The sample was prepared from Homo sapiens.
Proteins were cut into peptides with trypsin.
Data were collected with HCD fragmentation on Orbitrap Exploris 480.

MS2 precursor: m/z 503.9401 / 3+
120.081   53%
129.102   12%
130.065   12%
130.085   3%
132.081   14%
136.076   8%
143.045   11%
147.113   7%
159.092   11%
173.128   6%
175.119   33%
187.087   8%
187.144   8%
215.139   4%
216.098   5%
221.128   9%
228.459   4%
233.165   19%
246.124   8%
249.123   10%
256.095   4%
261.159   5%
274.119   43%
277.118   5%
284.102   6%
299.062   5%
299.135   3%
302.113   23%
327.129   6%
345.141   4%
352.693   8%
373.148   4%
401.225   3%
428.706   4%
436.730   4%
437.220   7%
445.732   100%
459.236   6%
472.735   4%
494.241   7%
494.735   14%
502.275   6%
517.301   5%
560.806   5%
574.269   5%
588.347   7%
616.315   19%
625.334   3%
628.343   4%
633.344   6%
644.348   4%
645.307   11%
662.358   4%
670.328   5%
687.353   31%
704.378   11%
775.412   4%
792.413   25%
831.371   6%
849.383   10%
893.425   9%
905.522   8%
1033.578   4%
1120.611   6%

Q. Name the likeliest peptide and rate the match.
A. LFESGAIFQQNKK (confidence 0.99)

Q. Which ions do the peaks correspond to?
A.
ion	m/z
Imm-F	120.08
y1-H2O	129.10
y1-NH3	130.09
y1	147.11
internal SGA	216.10
a2	233.17
b2	261.16
internal ESGA	345.14
y4	517.30
y10++	560.81
y11-H2O++	616.32
y11++	625.33
y5-NH3	628.34
y6-NH3	775.41
y7	905.52
y9	1033.58
y10	1120.61

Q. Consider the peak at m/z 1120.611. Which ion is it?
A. m/z 1120.611 represents y10, namely the last 10 residues (SGAIFQQNKK), charge 1+.

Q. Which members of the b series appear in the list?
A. b2.

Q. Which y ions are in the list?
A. y1, y4, y7, y9, y10 and y11.

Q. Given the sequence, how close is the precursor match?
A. The expected m/z is 503.9402, making the error -0.2 ppm.